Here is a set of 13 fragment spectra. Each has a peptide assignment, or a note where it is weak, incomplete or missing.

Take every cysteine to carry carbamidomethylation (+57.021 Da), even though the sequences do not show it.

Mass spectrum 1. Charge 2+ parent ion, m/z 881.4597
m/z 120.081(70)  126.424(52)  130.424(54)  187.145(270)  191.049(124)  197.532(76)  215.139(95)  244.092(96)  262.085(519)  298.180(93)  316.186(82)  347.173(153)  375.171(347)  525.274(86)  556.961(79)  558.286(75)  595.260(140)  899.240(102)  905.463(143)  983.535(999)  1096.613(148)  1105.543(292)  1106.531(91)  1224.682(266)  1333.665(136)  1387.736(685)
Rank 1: TITLEVEASDTIENVK (confidence 0.90)
Cleavages seen: 5 of 15
Neutral mass: 1760.905 Da
Order not shown by the fragments: T1-I2, E5-V6, E7-A8, S9-K16
Annotation: a2 = 187.145; b2 = 215.139; b3-H2O = 298.180; b3 = 316.186; y8 = 905.463; y10 = 1105.543; y12 = 1333.665

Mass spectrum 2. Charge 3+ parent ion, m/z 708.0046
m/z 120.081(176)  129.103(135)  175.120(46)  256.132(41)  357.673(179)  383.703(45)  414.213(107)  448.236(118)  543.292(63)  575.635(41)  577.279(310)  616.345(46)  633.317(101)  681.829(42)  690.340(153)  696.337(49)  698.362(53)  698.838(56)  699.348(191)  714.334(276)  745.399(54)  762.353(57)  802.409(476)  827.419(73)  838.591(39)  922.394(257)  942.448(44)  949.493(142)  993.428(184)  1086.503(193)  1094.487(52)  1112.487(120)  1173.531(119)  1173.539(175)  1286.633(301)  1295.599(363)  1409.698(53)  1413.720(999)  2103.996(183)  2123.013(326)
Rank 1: RLASSTEGFSGSDLHELCR (confidence 0.99)
Cleavages seen: 10 of 18
Neutral mass: 2120.992 Da
Order not shown by the fragments: R1-T6, E7-G8, G11-S12, L17-C18
Annotation: Imm-F = 120.081; y1 = 175.120; y5++ = 357.673; y6++ = 414.213; y3 = 448.236; y4 = 577.279; b6 = 616.345; y5-H2O = 696.337; y5 = 714.334; b8 = 802.409; y6 = 827.419; y7 = 942.448; y9 = 1086.503; y10 = 1173.531; b13 = 1295.599

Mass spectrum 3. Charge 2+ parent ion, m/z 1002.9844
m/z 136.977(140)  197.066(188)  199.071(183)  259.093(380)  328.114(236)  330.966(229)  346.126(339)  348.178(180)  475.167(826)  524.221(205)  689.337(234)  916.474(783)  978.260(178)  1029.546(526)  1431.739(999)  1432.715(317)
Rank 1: DTEEVTDSVINIENEVAK (confidence 0.90)
Cleavages seen: 6 of 17
Neutral mass: 2003.954 Da
Order not shown by the fragments: D1-E3, T6-V9, N11-I12, E13-K18
Annotation: b2-H2O = 199.071; EE internal = 259.093; b3-H2O = 328.114; b3 = 346.126; b4 = 475.167; y6 = 689.337; y8 = 916.474; y9 = 1029.546; y13 = 1431.739

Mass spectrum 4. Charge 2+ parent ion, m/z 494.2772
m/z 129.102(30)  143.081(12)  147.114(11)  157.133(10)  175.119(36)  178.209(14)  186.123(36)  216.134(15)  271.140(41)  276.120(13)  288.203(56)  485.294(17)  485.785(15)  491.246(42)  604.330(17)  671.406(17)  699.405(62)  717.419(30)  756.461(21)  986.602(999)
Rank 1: AAQLLSKQE (confidence 0.90)
Cleavages seen: 5 of 8
Neutral mass: 986.540 Da
Order not shown by the fragments: S6-K7, Q8-E9
Annotation: b2 = 143.081; b3 = 271.140; y2 = 276.120; y4 = 491.246; y5 = 604.330; y6-H2O = 699.405; y6 = 717.419

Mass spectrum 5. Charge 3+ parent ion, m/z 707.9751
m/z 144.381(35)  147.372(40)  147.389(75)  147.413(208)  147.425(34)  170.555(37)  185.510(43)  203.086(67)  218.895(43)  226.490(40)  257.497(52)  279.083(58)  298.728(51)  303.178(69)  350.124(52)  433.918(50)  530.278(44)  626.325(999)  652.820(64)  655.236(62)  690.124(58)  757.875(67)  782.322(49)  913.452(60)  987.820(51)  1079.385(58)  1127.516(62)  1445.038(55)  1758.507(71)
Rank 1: M[Oxidation]MAAMSNNQTNSAQPPEQR (confidence 0.35); else MM[Oxidation]AAMSNNQTNSAQPPEQR (confidence 0.25)
Positional isomers that this scan does not fully resolve.
Neutral mass: 2120.903 Da
Annotation (first sequence): MA internal = 203.086; b2 = 279.083; y2 = 303.178; b3 = 350.124; y5 = 626.325; b10-NH3 = 1079.385

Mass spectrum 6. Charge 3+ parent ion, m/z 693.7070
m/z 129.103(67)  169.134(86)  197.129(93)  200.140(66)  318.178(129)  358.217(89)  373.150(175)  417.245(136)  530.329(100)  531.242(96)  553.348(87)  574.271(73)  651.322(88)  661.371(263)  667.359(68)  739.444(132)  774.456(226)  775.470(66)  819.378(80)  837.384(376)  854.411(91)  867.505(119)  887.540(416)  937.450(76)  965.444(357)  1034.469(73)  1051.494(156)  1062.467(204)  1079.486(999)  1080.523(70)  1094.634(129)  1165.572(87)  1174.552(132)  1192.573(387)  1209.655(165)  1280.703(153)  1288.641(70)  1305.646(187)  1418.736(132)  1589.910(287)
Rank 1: ELRDHADQNILIMLVGNK (confidence 0.99)
Cleavages seen: 10 of 17
Neutral mass: 2078.099 Da
Order not shown by the fragments: E1-H5, A6-D7, G16-K18
Annotation: y1-H2O = 129.103; y3 = 318.178; LIM internal = 358.217; y4 = 417.245; y5 = 530.329; b9-H2O++ = 531.242; b5 = 651.322; y6 = 661.371; y7 = 774.456; b7-H2O = 819.378; b7 = 837.384; y8 = 887.540; a8 = 937.450; b8 = 965.444; a9 = 1051.494; b9-NH3 = 1062.467; b9 = 1079.486; b10-H2O = 1174.552; b10 = 1192.573; b11-NH3 = 1288.641; b11 = 1305.646; b12 = 1418.736

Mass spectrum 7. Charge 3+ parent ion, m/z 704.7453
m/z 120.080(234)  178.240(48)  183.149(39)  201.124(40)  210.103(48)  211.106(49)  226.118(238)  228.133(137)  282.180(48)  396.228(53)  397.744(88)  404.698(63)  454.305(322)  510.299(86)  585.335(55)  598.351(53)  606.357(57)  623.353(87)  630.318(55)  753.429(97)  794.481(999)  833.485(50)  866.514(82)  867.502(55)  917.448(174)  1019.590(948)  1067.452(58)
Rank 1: VQPIAGGPIFIPQPVGSPPIK (confidence 0.90)
Cleavages seen: 7 of 20
Neutral mass: 2111.214 Da
Order not shown by the fragments: V1-Q2, P3-G7, P8-I9, F10-I11, P12-Q13, P14-V15, G16-S17, P18-K21
Annotation: Imm-F = 120.080; b2-NH3 = 211.106; QP internal = 226.118; b2 = 228.133; PIA internal = 282.180; PIAGG internal = 396.228; y8++ = 397.744; y4 = 454.305; y10++ = 510.299; y6 = 598.351; b7 = 623.353; y8 = 794.481; b9 = 833.485; y10 = 1019.590

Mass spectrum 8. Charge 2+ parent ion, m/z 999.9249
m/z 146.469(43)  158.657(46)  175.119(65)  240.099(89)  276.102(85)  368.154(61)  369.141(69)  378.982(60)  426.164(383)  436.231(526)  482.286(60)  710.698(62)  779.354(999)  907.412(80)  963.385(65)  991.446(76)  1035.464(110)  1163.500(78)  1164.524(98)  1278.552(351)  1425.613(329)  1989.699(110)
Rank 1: QEQGMFDQQQPMDGGFR (confidence 0.90)
Cleavages seen: 7 of 16
Neutral mass: 1997.835 Da
Order not shown by the fragments: Q1-M5, D7-Q8, P11-D13, G14-F16
Annotation: y1 = 175.119; b2-H2O = 240.099; b3-H2O = 368.154; b3-NH3 = 369.141; b4-NH3 = 426.164; y4 = 436.231; y7 = 779.354; y8 = 907.412; y9 = 1035.464; y11 = 1278.552; y12 = 1425.613

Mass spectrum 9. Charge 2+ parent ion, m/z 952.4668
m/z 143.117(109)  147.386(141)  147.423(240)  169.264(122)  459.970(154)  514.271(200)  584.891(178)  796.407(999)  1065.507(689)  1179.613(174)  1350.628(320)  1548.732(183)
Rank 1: GIQGPTGDLGPDGPQGPQGR (confidence 0.90)
Cleavages seen: 5 of 19
Neutral mass: 1902.919 Da
Order not shown by the fragments: G1-G4, P5-T6, G7-L9, G10-D12, G13-Q15, G16-R20
Annotation: a2 = 143.117; y5 = 514.271; y8 = 796.407; y11 = 1065.507; y14 = 1350.628; y16 = 1548.732

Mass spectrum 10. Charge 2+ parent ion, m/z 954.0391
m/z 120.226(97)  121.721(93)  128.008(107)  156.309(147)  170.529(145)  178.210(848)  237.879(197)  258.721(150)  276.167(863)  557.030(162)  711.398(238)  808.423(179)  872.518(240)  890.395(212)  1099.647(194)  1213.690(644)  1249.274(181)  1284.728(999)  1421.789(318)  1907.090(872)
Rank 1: ISALTHANNIALIIADTR (confidence 0.90)
Cleavages seen: 6 of 17
Neutral mass: 1906.064 Da
Order not shown by the fragments: I1-T5, N9-I10, A11-D16, T17-R18
Annotation: y2 = 276.167; y13++ = 711.398; y8 = 872.518; y10 = 1099.647; y11 = 1213.690; y12 = 1284.728; y13 = 1421.789

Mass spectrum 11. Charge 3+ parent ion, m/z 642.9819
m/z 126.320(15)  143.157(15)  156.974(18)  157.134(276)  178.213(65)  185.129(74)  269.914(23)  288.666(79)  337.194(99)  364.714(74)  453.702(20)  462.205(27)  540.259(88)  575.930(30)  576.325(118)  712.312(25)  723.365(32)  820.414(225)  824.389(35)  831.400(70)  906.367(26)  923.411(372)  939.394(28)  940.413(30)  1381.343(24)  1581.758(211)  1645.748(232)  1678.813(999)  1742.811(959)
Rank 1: ALPPRPQPM[Oxidation]PNGDMFSR (confidence 0.90)
Cleavages seen: 5 of 16
Neutral mass: 1925.924 Da
Order not shown by the fragments: A1-L2, P4-M9, P10-N11, G12-D13, M14-R17
Annotation: a2 = 157.134; b2 = 185.129; y8++ = 462.205; y4 = 540.259; PPRPQ internal = 576.325; y6 = 712.312; PRPQPM[Oxidation] internal = 723.365; b15-H2O++ = 824.389; y8 = 923.411; y14-CH4SO = 1581.758; y14 = 1645.748; y15-CH4SO = 1678.813; y15 = 1742.811

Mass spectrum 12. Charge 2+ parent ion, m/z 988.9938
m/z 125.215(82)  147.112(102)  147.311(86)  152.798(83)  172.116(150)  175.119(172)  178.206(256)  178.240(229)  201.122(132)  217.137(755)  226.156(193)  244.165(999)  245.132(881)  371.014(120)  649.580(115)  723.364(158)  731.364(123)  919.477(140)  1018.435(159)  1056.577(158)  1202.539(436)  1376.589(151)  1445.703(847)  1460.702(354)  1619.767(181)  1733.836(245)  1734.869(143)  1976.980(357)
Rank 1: MLLSSPEYHSFEQLAPK (confidence 0.90)
Cleavages seen: 6 of 16
Neutral mass: 1975.973 Da
Order not shown by the fragments: M1-L2, P6-H9, S10-A15
Annotation: y1 = 147.112; LS internal = 201.122; a2 = 217.137; y2-H2O = 226.156; y2 = 244.165; b2 = 245.132; y12++ = 723.364; y8 = 919.477; y12 = 1445.703; y14 = 1619.767; b15 = 1733.836; p = 1976.980

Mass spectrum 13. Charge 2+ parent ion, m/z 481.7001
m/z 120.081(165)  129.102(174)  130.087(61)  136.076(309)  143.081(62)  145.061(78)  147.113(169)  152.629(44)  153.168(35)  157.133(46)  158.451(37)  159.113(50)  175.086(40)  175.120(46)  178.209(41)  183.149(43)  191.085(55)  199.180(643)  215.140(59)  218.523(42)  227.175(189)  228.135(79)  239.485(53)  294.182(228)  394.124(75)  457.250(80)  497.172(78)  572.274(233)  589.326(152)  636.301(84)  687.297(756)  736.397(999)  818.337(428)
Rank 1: GSMDDYFK (confidence 0.99)
Cleavages seen: 6 of 7
Neutral mass: 961.386 Da
Order not shown by the fragments: G1-S2
Annotation: Imm-F = 120.081; y1-H2O = 129.102; y1-NH3 = 130.087; Imm-Y = 136.076; b2 = 145.061; y1 = 147.113; y2 = 294.182; DDY internal = 394.124; y3 = 457.250; y4 = 572.274; y5 = 687.297; y6 = 818.337

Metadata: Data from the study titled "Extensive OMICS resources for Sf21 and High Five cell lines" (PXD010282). Species in the dataset: Spodoptera frugiperda and Trichoplusia ni. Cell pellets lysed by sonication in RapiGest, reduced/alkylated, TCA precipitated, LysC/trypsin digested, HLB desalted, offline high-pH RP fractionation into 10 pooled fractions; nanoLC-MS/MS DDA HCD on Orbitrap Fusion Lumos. The peptides come from proteins digested with trypsin. Where isotope peaks gave a fragment's charge, it was converted to its singly charged m/z.